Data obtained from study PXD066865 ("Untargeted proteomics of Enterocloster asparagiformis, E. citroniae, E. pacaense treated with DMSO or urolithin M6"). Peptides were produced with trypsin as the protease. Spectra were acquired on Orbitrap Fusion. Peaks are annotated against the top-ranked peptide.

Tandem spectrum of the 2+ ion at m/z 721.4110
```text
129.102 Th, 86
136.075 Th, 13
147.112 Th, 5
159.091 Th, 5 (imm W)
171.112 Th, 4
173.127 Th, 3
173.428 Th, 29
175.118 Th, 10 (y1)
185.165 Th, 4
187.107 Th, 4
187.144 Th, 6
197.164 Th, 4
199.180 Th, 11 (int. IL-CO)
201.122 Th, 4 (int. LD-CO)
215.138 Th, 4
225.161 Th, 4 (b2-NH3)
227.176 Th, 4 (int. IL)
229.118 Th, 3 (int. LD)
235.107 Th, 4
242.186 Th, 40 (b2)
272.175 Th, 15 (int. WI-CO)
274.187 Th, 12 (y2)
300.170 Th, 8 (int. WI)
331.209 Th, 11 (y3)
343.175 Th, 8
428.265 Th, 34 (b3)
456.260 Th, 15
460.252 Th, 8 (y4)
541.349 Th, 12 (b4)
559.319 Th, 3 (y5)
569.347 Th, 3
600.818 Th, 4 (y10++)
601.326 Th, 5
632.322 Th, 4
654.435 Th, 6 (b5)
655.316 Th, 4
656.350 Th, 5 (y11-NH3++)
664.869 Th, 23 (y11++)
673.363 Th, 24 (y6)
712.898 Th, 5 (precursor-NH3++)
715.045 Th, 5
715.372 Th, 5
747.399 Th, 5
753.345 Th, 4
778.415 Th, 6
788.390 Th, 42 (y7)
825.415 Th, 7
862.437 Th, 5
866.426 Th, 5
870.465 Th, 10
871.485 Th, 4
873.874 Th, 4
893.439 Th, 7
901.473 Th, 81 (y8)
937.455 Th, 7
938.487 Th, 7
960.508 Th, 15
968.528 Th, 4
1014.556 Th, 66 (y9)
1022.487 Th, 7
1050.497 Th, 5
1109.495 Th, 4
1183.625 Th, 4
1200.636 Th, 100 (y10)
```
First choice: LKWILDNVEGVR
Estimated confidence: 99%
Calculated monoisotopic mass: 1440.8089 Da | Precursor error: -1.0 ppm | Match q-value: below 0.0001 | Order taken from the database: none